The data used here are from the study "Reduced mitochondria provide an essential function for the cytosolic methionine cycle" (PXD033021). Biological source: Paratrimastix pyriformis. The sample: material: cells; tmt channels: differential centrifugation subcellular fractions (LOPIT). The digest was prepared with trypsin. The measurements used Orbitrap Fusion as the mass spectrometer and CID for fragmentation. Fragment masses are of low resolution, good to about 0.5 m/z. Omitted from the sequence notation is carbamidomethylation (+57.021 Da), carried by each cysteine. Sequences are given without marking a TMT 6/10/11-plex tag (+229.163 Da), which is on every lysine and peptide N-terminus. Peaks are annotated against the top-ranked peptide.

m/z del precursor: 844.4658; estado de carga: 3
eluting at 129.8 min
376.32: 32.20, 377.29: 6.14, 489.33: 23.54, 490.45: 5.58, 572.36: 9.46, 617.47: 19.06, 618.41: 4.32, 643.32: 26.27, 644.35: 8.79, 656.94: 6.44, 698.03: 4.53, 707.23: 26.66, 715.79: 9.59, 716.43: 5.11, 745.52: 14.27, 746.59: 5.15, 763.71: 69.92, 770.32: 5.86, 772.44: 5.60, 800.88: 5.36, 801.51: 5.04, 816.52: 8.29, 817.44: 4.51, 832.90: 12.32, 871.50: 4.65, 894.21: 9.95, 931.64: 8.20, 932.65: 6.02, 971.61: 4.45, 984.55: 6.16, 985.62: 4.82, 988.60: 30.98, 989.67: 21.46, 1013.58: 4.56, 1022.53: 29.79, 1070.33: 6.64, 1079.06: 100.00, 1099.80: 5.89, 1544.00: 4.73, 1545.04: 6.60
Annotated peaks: y1 (376.32) | y2 (489.33) | y3 (617.47) | y4 (745.52) | y5 (816.52) | y6 (931.64) | y7 (988.60) | b4 (572.36) | b5 (643.32) | b7 (871.50) | b8 (984.55) | b12++ (715.79) | b13 (1544.00) | b13++ (772.44) | b14++ (800.88) | b16++ (894.21) | b19++ (1079.06) | b13-H2O++ (763.71) | y1 iso1 (377.29) | y2 iso1 (490.45) | y3 iso1 (618.41) | b5 iso1 (644.35) | y4 iso1 (746.59) | y5 iso1 (817.44) | y6 iso1 (932.65) | b8 iso1 (985.62) | y7 iso1 (989.67)
Interpretation: SALAAPMLDTETLGDAQQLK
ID confidence: 99%
Modifications: only the fixed ones | Calculated mass: 2530.3718 Da | Mass error: +1.5 ppm | Explained intensity: 79% | Protein: Alpha-actinin A (PAPYR_10900, A0ABQ8U4V7) | Position in protein: 1214-1233 | Protein's organism: Paratrimastix pyriformis | Termini: one end was not made by the enzyme | Stretches of unproven order: S1-A4, P6-M7, D9-T12